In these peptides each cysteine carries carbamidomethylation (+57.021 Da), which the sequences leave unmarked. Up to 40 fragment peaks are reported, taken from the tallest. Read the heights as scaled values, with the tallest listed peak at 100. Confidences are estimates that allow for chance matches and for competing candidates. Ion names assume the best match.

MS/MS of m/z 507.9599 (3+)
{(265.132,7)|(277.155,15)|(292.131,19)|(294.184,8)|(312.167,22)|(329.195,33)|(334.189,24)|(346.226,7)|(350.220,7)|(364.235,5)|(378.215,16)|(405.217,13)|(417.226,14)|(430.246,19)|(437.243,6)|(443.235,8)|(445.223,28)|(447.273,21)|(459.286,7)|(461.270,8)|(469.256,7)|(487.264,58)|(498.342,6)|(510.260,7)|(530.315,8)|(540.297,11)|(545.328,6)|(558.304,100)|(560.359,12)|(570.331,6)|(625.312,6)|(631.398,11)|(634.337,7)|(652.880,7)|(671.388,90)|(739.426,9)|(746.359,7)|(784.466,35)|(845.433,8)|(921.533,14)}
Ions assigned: 558.304 y6+ | 671.388 y7+ | 487.264 y5+ | 784.466 y8+ | 329.195 y3+ | 334.189 internal-PVH | 312.167 y3-NH3+ | 447.273 internal-PVHL | 292.131 internal-YQ | 430.246 y4+ | 277.155 b2+ | 921.533 y9+ | 405.217 b3+ | 560.359 internal-PVHLL | 540.297 y6-H2O+ | 631.398 internal-PVHLLA | 461.270 y9++ | 350.220 internal-VHL | 469.256 y5-H2O+ | 364.235 internal-HLL
First choice: LYQPVHLLAGTPGR - 99%
Chemical formula: C70H112N20O18 | Error: +7.6 ppm | Matched intensity: 75% | Cleavages seen: 9 of 13 | From protein: RNA helicase (LOC123433531, F2D009) | Position in protein: 265-278 | Species: Hordeum vulgare

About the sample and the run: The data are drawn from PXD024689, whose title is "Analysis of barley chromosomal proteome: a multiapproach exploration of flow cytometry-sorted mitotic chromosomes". Taxonomy: Hordeum vulgare. The sample: strain: Morex. Enzyme: trypsin. Run on maXis.